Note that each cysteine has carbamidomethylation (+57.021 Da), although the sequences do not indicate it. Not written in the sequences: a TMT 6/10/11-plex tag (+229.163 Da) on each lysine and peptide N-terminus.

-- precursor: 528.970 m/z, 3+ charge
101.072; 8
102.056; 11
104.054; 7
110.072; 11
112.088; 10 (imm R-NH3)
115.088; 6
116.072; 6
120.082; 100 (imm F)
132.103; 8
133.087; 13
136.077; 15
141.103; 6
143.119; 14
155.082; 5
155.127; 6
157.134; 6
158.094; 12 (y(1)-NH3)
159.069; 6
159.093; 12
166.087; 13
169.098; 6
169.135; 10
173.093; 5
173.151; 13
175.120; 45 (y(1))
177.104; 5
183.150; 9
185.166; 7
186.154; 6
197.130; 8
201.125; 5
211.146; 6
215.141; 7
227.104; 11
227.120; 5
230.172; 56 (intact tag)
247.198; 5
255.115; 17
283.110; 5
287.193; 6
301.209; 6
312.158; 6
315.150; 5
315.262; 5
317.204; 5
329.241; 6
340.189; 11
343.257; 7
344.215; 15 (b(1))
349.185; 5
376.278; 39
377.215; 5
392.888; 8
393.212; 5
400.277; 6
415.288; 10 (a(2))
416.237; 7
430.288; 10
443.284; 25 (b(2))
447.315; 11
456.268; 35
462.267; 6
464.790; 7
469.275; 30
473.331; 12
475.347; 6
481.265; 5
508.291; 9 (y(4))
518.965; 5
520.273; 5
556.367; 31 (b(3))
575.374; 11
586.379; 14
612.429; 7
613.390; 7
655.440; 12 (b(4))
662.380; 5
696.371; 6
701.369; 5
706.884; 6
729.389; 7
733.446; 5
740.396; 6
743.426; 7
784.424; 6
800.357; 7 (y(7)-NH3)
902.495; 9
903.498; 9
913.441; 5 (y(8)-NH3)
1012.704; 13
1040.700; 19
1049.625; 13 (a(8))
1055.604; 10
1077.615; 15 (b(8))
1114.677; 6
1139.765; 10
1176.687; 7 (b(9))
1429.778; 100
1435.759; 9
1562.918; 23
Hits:
1) NVLVIGTEVFSR + a sodium ion in place of a proton (+21.982 Da) (site open) (prob. 90%)
Species: Cupriavidus necator
Measured neutral mass: 1583.888 Da

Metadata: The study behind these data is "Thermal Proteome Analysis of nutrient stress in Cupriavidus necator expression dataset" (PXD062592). The sample was sourced from Cupriavidus necator H16. Recorded for this sample: strain: H16; material: cells. The protein sample was treated with trypsin for digestion. The spectra were recorded on Q Exactive. Where isotope peaks gave a fragment's charge, it was converted to its singly charged m/z.